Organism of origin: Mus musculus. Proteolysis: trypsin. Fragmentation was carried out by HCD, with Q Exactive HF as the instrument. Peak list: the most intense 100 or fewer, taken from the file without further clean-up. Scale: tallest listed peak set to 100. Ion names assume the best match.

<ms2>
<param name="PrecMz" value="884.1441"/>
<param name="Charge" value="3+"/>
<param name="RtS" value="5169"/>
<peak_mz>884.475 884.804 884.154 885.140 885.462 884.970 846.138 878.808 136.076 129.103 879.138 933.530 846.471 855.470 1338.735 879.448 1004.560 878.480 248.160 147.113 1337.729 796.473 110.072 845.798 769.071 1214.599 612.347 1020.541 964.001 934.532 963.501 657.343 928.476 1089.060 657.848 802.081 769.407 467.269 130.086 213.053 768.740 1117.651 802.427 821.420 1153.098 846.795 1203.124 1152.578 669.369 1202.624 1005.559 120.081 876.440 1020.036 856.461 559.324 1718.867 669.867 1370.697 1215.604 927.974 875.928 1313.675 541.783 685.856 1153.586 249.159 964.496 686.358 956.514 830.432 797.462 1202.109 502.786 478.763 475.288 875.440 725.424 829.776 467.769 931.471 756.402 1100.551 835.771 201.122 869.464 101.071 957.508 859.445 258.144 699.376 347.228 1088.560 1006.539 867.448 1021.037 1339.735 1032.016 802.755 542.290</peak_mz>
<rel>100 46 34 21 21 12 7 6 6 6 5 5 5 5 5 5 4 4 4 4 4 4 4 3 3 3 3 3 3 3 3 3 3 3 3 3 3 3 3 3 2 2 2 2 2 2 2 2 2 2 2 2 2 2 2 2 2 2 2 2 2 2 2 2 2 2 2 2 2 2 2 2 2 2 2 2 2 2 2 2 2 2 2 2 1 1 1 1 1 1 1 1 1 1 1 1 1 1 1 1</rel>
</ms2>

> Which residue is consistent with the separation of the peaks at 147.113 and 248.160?
Gap 101.047: threonine (T), residue mass 101.048.

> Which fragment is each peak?
- 101.071: Q immonium
- 110.072: H immonium
- 129.103: y1-H2O
- 130.086: y1-NH3
- 136.076: Y immonium
- 147.113: y1
- 201.122: internal-IS
- 248.160: y2
- 258.144: internal-SVA
- 347.228: y3
- 467.269: y8++
- 467.769: y8++ iso1
- 475.288: y4
- 478.763: b10++
- 502.786: y9++
- 541.783: b12-H2O++
- 542.290: b12-H2O++ iso1
- 559.324: y10++
- 612.347: y5
- 657.343: b14++
- 657.848: b14++ iso1
- 669.369: y12++
- 669.867: y12++ iso1
- 685.856: b15++
- 686.358: b15++ iso1
- 699.376: b7
- 725.424: y6
- 756.402: b8
- 796.473: y7
- 845.798: y25+++
- 846.138: y25+++ iso1
- 846.471: y25+++ iso2
- 855.470: b9
- 859.445: b18++
- 878.480: precursor-NH3+++
- 878.808: precursor-NH3+++ iso1
- 879.138: precursor-NH3+++ iso2
- 927.974: b19++
- 928.476: b19++ iso1
- 933.530: y8
- 934.532: y8 iso1
- 956.514: b10
- 963.501: b20++
- 964.001: b20++ iso1
- 964.496: b20++ iso2
- 1004.560: y9
- 1005.559: y9 iso1
- 1020.036: b21++
- 1020.541: b21++ iso1
- 1021.037: b21++ iso2
- 1088.560: b22++
- 1089.060: b22++ iso1
- 1100.551: b12
- 1117.651: y10
- 1152.578: b23++
- 1153.098: y23-NH3++
- 1202.109: b24++
- 1214.599: b13
- 1215.604: b13 iso1
- 1313.675: b14
- 1337.729: y12
- 1338.735: y12 iso1
- 1339.735: y12 iso2
- 1370.697: b15

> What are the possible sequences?
DGRISVAGVTSGNVGYLAHAIHQVTK
P(correct): 99%